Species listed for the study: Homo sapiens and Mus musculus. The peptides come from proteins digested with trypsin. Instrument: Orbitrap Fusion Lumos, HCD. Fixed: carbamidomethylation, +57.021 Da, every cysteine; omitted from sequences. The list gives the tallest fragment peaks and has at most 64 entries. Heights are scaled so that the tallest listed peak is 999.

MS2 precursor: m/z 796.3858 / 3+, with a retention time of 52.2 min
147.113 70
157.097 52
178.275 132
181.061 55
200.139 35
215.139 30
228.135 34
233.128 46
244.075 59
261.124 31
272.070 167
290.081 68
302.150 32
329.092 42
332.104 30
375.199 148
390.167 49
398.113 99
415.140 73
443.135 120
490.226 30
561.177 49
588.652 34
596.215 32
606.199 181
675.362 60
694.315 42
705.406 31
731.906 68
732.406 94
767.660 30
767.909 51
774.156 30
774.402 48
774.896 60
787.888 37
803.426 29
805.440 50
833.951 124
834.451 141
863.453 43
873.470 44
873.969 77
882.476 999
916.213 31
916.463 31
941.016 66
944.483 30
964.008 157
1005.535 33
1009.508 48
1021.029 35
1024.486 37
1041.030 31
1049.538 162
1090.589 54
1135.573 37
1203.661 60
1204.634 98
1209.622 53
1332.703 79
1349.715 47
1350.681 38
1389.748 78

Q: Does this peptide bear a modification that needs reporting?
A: Modifications to report: none.

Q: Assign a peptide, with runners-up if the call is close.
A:
#1 ECGNYPGFLTILRATGFDGGNK | firm, 99%

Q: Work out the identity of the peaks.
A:
y_17++: 882.476
b_5-H2O: 606.199
b_2-H2O: 272.070
y_20++: 1049.538
y_18++: 964.008
y_4: 375.199
y_16++ isotope: 834.451
y_16++: 833.951
b_4-H2O: 443.135
y_14++ isotope: 732.406
y_17-NH3++: 873.969
y_1: 147.113
b_2: 290.081
y_14++: 731.906
y_13++: 675.362
y_15++: 805.440
y_13: 1349.715
int YP-CO: 233.128
y_17-H2O++: 873.470
b_3-H2O: 329.092
y_7: 694.315
b_14-H2O++: 787.888
y_19++: 1021.029
int PGF: 302.150
y_20-NH3++: 1041.030
int YP: 261.124
y_5: 490.226
int CGN: 332.104
int LT: 215.139

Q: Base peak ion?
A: m/z 882.476 is due to y_17++, that is, the last 17 residues (PGFLTILRATGFDGGNK), charge 2+.

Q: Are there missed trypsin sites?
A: Missed cleavage count: 1; located after R13.

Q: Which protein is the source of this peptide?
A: THO complex subunit 2 (THOC2, Q8NI27, Homo sapiens), residues 1063 to 1084; number of other genes with the same peptide: 2.

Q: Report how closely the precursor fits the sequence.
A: From the calculated m/z, 796.3865, an error of -0.8 ppm follows.